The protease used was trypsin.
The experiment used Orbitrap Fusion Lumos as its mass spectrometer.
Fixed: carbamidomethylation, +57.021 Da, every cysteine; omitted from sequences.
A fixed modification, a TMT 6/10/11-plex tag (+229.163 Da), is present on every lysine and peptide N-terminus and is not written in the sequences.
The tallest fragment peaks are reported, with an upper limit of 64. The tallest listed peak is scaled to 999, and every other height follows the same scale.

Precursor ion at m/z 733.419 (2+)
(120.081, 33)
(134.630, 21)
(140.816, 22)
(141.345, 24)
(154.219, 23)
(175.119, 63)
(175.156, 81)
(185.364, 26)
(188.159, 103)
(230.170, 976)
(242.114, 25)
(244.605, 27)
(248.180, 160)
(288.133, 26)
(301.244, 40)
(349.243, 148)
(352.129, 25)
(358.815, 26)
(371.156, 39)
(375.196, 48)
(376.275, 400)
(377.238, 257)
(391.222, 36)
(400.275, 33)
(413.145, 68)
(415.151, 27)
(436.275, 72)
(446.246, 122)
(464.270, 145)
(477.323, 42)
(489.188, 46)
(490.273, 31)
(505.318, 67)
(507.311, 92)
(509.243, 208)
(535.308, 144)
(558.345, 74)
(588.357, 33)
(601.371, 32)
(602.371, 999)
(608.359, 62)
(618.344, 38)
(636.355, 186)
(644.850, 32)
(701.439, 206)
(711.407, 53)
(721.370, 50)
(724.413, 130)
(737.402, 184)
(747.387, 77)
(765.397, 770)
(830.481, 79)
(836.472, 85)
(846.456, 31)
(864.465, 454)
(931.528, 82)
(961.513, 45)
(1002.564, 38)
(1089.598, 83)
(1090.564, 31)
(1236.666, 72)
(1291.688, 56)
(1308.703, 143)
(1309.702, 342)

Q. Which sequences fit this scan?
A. FSATEVPEK - very high

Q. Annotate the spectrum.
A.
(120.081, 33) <imm F>
(134.630, 21) <none>
(140.816, 22) <none>
(141.345, 24) <none>
(154.219, 23) <none>
(175.119, 63) <none>
(175.156, 81) <none>
(185.364, 26) <none>
(188.159, 103) <none>
(230.170, 976) <cleaved tag>
(242.114, 25) <none>
(244.605, 27) <none>
(248.180, 160) <none>
(288.133, 26) <none>
(301.244, 40) <none>
(349.243, 148) <a1>
(352.129, 25) <none>
(358.815, 26) <none>
(371.156, 39) <none>
(375.196, 48) <none>
(376.275, 400) <y1>
(377.238, 257) <b1>
(391.222, 36) <none>
(400.275, 33) <none>
(413.145, 68) <none>
(415.151, 27) <none>
(436.275, 72) <a2>
(446.246, 122) <none>
(464.270, 145) <b2>
(477.323, 42) <none>
(489.188, 46) <none>
(490.273, 31) <none>
(505.318, 67) <y2>
(507.311, 92) <a3>
(509.243, 208) <none>
(535.308, 144) <b3>
(558.345, 74) <none>
(588.357, 33) <none>
(601.371, 32) <none>
(602.371, 999) <y3>
(608.359, 62) <a4>
(618.344, 38) <b4-H2O>
(636.355, 186) <b4>
(644.850, 32) <none>
(701.439, 206) <y4>
(711.407, 53) <none>
(721.370, 50) <none>
(724.413, 130) <p-H2O^2>
(737.402, 184) <a5>
(747.387, 77) <b5-H2O>
(765.397, 770) <b5>
(830.481, 79) <y5>
(836.472, 85) <a6>
(846.456, 31) <b6-H2O>
(864.465, 454) <b6>
(931.528, 82) <y6>
(961.513, 45) <b7>
(1002.564, 38) <y7>
(1089.598, 83) <y8>
(1090.564, 31) <b8>
(1236.666, 72) <none>
(1291.688, 56) <none>
(1308.703, 143) <none>
(1309.702, 342) <none>

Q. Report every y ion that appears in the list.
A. y1, y2, y3, y4, y5, y6, y7 and y8.

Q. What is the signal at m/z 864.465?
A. It is b6 at m/z 864.465: the first 6 residues (FSATEV), charge 1+.